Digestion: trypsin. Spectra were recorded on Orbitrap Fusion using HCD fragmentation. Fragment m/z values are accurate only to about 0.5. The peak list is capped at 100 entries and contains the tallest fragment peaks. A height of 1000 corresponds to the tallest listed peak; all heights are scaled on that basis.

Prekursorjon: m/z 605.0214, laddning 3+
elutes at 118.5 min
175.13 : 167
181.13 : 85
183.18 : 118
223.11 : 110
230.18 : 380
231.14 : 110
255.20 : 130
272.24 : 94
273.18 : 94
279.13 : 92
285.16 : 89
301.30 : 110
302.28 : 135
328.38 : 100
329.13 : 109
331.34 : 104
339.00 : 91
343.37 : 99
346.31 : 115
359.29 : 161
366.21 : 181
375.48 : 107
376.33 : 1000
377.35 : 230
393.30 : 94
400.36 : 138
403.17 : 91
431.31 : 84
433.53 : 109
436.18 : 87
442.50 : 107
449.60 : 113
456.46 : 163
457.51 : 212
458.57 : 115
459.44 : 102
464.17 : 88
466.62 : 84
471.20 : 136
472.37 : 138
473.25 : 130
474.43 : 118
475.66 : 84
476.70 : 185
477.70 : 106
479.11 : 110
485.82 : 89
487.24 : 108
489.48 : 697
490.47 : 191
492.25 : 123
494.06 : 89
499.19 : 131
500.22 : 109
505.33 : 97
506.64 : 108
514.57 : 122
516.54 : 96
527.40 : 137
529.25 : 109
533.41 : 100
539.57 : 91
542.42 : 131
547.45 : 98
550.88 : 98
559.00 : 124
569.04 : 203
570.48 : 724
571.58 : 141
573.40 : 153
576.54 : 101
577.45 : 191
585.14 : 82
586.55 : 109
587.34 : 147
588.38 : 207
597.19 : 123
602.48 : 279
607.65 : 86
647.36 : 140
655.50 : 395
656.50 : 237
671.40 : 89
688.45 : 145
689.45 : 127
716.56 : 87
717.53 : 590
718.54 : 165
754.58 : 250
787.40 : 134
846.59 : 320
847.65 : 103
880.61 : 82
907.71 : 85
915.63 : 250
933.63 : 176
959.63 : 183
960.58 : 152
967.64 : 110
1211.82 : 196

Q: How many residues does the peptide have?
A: The peptide is 12 residues long.

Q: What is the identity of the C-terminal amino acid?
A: Lysine (K).

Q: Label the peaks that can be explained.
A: {"y1+ +K(+229.16)": 376.33, "y2+ +L": 489.48, "y3+ +L": 602.48, "y5+ +YD": 880.61, "y6+ +S": 967.64, "b1+ +(+229.16)-A": 301.30, "b2+ +V": 400.36, "b4+ +GL": 570.48, "b6+ +FE": 846.59, "b7+ +S": 933.63, "b7-H2O+": 915.63, "y4+ or b5+": 717.53, "y1+ iso1": 377.35, "y2+ iso1": 490.47, "b4+ iso1": 571.58, "b6+ iso1": 847.65}

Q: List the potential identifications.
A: (+229.16)-AVGLFESYDLLK(+229.16) [99%]

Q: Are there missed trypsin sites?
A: Count: 0.

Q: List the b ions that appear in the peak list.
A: b1, b2, b4, b6 and b7.